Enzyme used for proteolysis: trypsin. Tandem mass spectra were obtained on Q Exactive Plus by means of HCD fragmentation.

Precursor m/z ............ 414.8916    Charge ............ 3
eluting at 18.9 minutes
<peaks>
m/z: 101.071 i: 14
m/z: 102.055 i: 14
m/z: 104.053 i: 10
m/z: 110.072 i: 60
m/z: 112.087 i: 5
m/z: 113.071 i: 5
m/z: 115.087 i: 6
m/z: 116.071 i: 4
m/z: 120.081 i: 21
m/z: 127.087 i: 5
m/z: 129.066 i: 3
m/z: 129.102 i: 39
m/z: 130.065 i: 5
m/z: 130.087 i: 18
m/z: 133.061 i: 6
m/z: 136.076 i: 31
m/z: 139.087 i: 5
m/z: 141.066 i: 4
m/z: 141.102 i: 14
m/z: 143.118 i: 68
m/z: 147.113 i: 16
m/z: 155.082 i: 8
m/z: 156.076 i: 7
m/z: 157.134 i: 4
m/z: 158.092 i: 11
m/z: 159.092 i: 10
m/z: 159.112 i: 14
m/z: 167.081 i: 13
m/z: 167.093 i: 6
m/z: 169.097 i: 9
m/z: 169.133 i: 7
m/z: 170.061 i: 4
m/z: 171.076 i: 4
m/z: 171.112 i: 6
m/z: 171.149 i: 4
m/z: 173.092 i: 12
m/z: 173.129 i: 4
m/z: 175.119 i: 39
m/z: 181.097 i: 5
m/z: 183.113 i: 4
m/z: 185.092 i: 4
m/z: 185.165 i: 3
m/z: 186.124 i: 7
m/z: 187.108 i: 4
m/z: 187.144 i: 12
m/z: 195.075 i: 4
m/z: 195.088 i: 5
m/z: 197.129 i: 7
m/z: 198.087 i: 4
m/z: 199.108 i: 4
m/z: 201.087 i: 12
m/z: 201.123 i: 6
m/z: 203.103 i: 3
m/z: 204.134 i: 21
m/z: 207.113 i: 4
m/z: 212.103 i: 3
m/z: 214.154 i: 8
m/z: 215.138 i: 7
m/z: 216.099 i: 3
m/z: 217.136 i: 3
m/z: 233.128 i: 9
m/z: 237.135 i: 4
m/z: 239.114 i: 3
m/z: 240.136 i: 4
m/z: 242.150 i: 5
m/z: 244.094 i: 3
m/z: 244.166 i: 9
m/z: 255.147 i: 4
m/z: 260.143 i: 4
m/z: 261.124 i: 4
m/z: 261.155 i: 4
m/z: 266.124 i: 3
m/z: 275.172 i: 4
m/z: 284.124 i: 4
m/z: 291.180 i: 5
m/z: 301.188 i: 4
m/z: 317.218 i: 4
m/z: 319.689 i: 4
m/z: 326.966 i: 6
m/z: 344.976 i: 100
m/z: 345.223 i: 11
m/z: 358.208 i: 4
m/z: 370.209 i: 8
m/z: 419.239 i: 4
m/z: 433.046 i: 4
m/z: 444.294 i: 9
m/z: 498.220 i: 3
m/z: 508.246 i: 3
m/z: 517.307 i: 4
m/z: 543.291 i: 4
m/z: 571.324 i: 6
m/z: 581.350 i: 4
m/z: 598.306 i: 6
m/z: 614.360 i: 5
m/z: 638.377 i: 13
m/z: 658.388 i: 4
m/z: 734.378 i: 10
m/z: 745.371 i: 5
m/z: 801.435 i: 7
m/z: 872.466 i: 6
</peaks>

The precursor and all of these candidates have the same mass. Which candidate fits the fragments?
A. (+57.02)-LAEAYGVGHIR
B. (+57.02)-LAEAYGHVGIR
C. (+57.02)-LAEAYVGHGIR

Which one? B, (+57.02)-LAEAYGHVGIR.

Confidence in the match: strong
Peak identities: 102.055 [imm. E], 110.072 [imm. H], 112.087 [imm. R-17], 136.076 [imm. Y], 143.118 [a1], 158.092 [y1-17], 171.112 [b1], 175.119 [y1], 214.154 [a2], 242.150 [b2], 291.180 [y5(2+)], 319.689 [y6(2+)], 345.223 [y3], 444.294 [y4], 581.350 [y5], 638.377 [y6], 801.435 [y7], 872.466 [y8]